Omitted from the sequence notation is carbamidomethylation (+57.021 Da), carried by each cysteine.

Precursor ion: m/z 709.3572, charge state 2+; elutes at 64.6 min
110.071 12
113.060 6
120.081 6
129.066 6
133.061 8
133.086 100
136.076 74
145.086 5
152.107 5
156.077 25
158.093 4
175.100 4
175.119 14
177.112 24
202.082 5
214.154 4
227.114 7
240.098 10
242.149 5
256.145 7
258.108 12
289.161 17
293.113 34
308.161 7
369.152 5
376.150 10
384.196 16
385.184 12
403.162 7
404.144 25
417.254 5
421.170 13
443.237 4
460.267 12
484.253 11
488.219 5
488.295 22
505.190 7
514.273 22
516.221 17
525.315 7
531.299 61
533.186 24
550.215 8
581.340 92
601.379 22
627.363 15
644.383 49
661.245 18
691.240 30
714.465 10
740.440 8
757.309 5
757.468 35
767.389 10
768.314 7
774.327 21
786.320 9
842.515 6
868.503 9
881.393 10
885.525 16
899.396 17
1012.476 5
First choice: QEYQAGPLELNR, probability 0.98
Molecular formula: C61H96N18O21
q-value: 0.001
From protein: Epididymis-specific alpha-mannosidase (MAN2B2, Q9Y2E5)
Organism: Homo sapiens
Order not fixed by the main ion series: Q1-E2, Q4-P7, E9-L10
Assigned peaks: 136.076 (imm(Y)) | 158.093 (y1-NH3) | 175.119 (y1) | 240.098 (b2-H2O) | 258.108 (b2) | 289.161 (y2) | 403.162 (b3-H2O) | 404.144 (b3-NH3) | 421.170 (b3) | 531.299 (y4) | 644.383 (y5) | 757.309 (b7-NH3) | 774.327 (b7)

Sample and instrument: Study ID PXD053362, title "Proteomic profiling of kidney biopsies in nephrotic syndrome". Taxonomy: Homo sapiens. Recorded for this sample: material: laser-microdissected kidney biopsy tissue (FFPE); clinical group: idiopathic nephrotic syndrome. Protein digestion was performed with trypsin. MS instrument: Orbitrap Exploris 480 | fragmentation: HCD.